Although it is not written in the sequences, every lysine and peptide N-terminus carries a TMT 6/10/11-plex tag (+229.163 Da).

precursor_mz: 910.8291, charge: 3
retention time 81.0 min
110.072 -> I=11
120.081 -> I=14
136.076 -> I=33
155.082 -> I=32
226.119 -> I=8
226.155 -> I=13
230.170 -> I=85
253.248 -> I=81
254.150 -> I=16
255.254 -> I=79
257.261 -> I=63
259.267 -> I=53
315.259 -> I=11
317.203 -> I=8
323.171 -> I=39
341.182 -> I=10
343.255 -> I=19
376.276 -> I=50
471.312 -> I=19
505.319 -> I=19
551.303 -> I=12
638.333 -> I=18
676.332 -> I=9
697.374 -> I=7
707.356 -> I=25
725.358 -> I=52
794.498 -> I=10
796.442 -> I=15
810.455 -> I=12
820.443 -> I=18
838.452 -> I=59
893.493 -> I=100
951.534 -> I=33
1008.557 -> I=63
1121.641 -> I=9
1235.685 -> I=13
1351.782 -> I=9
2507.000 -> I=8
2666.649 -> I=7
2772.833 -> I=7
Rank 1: SSFSSILGIGGYPGVSVPAGYEK, 99%
Mods: only the fixed ones; Molecular formula: C120[13C]8H198N26[15N]2O37; Monoisotopic mass: 2729.4682 Da; Mass error: -1.0 ppm; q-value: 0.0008; From protein: Amidase domain-containing protein (KIW84_071938, A0A9D4VKD1); Residues: 458-480; Taxon: Pisum sativum; Neutral mass: 2729.465 Da; Termini: one end was not made by the enzyme; Residues the ladder does not order: S2-F3, S5-I6, Y12-V17, A19-Y21
What each peak is:
ion	m/z
y6	893.493
cleaved tag	230.170
b8	1008.557
b6	838.452
y1	376.276
b7	951.534
imm(Y)	136.076
int. PG	155.082
b5-H2O	707.356
y2	505.319
b4	638.333
b6-H2O	820.443
int. PGV	254.150
y5	796.442
imm(F)	120.081
b11	1235.685
a6	810.455
b3	551.303
int. PGVS	341.182
b9	1121.641
int. PAG	226.119
b1	317.203

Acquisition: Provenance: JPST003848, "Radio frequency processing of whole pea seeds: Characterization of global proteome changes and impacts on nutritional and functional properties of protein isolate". Species sampled: Lathyrus oleraceus subsp. oleraceus. Experimental condition: material: seed protein isolate. The peptides result from digestion with trypsin. Spectra were acquired on Q Exactive.